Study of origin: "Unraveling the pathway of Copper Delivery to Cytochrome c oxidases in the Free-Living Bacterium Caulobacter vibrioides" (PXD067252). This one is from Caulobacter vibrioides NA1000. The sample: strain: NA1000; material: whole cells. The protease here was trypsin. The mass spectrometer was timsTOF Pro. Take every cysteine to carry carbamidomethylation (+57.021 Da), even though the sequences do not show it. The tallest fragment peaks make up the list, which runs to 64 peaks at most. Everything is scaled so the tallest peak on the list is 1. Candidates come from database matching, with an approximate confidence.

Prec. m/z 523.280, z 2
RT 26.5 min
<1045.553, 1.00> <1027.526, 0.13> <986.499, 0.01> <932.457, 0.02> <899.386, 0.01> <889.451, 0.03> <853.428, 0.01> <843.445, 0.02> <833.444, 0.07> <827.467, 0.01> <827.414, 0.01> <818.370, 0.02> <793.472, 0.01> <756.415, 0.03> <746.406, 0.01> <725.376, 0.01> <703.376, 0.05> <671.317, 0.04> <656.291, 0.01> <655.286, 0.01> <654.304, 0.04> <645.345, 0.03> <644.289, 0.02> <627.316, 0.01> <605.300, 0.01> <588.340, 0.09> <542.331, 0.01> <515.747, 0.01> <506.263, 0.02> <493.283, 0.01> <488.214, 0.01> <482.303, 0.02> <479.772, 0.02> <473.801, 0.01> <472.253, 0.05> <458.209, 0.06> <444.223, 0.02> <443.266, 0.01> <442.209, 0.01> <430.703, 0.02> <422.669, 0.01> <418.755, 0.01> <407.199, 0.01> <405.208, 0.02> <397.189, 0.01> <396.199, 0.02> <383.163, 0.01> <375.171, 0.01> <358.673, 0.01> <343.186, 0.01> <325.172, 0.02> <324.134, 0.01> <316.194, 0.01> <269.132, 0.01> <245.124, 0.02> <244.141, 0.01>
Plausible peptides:
1. RWDVNLSR: 0.95
PTMs: none | Formula: C45H72N16O13 | Matched intensity: 19% | Cleavages seen: 4 of 7 | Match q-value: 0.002 | Protein match: TonB-dependent receptor (CCNA_00615, A0A0H3C5V2) | Residues: 496-503 | Order taken from the database: V4-N5, L6-R8
Labelled peaks:
mz,ion
588.34,y5
703.38,y6
889.45,y7
343.19,b2
458.21,b3
671.32,b5
244.14,y2-H2O
245.12,y2-NH3
472.25,y4-NH3
325.17,b2-H2O
654.30,b5-NH3
853.43,b7-H2O